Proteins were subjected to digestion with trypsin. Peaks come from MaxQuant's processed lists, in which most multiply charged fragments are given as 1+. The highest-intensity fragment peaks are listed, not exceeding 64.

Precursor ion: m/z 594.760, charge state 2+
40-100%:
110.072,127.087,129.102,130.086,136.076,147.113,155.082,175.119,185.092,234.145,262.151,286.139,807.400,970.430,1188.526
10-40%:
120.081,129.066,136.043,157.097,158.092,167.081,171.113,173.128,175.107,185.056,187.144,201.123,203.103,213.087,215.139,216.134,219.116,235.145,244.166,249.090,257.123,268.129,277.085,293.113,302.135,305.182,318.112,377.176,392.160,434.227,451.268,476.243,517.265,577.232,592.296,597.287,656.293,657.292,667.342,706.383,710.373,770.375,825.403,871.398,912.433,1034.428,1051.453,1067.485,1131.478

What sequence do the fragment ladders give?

The 2+ precursor at m/z 594.760 corresponds to a neutral mass of 1187.505 Da.

y fragments, read from the C-terminus, starting with one water and one proton (19.018):
y1 147.113: +128.095 = K
y2 234.145: +87.032 = S
y3 305.182: +71.037 = A
y4 434.227: +129.045 = E
y5 597.287: +163.060 = Y
y6 710.373: +113.086 = L/I
y7 825.403: +115.030 = D
y8 912.433: +87.030 = S
Intact peptide (MH+) less the final y ion: 276.08 = perhaps E + M(+15.99) (order unknown)

Result: <276.08>SDLYEASK, incomplete where a mass is shown. L is written for L/I.

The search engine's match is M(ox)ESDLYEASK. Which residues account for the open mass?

276.08 Da is M(ox)E, whose residues add up to 276.078.
Whole peptide: calculated 1187.502 Da, measured 1187.505.

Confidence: near certain, 99%
Explained peaks: 129.102 (y1-H2O+) | 130.086 (y1-NH3+) | 136.076 (Y immonium) | 147.113 (y1+) | 213.087 (b2-CH4SO+) | 216.134 (y2-H2O+) | 234.145 (y2+) | 249.090 (a2+) | 277.085 (b2+) | 305.182 (y3+) | 434.227 (y4+) | 597.287 (y5+) | 710.373 (y6+) | 825.403 (y7+) | 912.433 (y8+)